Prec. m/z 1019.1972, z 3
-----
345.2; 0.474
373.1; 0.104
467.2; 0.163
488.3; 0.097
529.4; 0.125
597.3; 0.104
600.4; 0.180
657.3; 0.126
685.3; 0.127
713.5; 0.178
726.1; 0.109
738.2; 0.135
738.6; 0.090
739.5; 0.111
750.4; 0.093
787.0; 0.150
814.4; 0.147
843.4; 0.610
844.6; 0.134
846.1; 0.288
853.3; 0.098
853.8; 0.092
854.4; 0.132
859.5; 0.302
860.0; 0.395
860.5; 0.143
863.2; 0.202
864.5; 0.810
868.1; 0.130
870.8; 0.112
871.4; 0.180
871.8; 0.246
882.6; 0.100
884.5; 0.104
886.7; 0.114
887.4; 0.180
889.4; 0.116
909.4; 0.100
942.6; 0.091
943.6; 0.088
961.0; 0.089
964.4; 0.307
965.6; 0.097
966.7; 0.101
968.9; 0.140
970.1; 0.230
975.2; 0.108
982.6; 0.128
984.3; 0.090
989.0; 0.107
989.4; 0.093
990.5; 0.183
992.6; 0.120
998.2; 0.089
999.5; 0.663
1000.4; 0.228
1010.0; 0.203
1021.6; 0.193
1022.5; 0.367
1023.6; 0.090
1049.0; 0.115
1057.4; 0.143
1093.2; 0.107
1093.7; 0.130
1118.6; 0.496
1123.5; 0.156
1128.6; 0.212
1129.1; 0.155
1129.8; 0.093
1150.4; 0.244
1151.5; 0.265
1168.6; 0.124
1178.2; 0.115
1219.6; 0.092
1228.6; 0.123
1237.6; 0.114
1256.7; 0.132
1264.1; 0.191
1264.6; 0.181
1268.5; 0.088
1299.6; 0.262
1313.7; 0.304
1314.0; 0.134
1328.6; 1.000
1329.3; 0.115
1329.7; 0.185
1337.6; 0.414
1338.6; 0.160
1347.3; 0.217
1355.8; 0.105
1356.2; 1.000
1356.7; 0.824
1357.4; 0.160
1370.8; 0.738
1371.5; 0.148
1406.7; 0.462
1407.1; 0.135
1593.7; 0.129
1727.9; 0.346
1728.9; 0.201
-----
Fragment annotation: 345.2 is y3; 529.4 is y5; 600.4 is y6; 657.3 is y14++; 713.5 is y7 or b14++; 787.0 is b15++; 814.4 is y8; 843.4 is b16++; 864.5 is y18++; 871.4 is b9-H2O; 889.4 is b9; 942.6 is y10; 964.4 is b19++; 982.6 is y11-NH3; 990.5 is b10; 999.5 is y11; 1000.4 is y11 isotope; 1057.4 is b21++; 1093.2 is b22++; 1118.6 is b11; 1128.6 is y12; 1219.6 is b25-H2O++; 1228.6 is b25++; 1256.7 is y13; 1264.1 is b26++; 1299.6 is b27++; 1313.7 is y14; 1328.6 is b13; 1347.3 is b28-H2O++; 1356.2 is b28++; 1370.8 is y15; 1406.7 is b29++; 1727.9 is y18; 1728.9 is y18 isotope
Leading candidate: KGPAM(ox)GPAYTQPLPFIGGQEGAGTIAAITPK
ID confidence: 99%
Next best: n/a
PTMs: oxidation on M5 | Molecular formula: C138H219N35O41S | Monoisotopic mass: 3054.5848 Da | Explained intensity: 51% | Cleavages seen: 18 of 30 | From protein: Enoyl reductase (ER) domain-containing protein (AB1Y20_014474, A0AB34IGV4) | Position in protein: 343-373 | Protein's organism: Prymnesium parvum

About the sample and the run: Sample from Prymnesium parvum. The sample: strain: 12B1; material: lyophilized cell pellet; extract: tryptic peptides (urea/SDS lysate). The peptides come from proteins digested with trypsin. Spectra from Orbitrap Fusion, fragmentation method CID. Expect fragment mass errors of up to 0.5 m/z.